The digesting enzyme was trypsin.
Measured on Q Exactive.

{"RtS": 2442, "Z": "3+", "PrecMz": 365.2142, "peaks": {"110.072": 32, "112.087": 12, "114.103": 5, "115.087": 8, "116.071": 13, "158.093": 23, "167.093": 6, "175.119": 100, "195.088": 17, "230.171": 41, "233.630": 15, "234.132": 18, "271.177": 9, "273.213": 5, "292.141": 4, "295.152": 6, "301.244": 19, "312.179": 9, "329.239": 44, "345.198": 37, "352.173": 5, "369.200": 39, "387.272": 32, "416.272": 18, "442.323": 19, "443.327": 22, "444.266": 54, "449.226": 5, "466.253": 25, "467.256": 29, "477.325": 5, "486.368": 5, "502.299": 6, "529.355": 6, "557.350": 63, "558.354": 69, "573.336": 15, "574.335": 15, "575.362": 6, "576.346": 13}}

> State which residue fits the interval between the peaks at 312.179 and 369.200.
Gap 57.021: glycine (G), residue mass 57.021.

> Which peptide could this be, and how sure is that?
(+229.16)-VIDAPGHR, 99%

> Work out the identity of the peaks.
175.119 [y1] | 312.179 [y2] | 369.200 [y3] | 466.253 [y4] | 233.630 [y4^2+] | 329.239 [b1] | 442.323 [b2] | 557.350 [b3] | 158.093 [y1-NH3] | 295.152 [y2-NH3] | 352.173 [y3-NH3] | 449.226 [y4-NH3] | 301.244 [a1] | 529.355 [a3] | 167.093 [internal GH-CO] | 195.088 [internal GH] | 292.141 [internal PGH] | 110.072 [H immonium] | 112.087 [R-NH3 immonium] | 230.171 [cleaved tag]

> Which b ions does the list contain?
b1, b2 and b3.

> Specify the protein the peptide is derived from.
Elongation factor 1-alpha (TEF1, P02994), residues 89 to 96.

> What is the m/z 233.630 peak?
m/z 233.630 is labelled y4^2+, which refers to the last 4 residues (PGHR), charge 2+.

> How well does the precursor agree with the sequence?
The theoretical value, m/z 365.2154, yields a relative error of -3.2 ppm.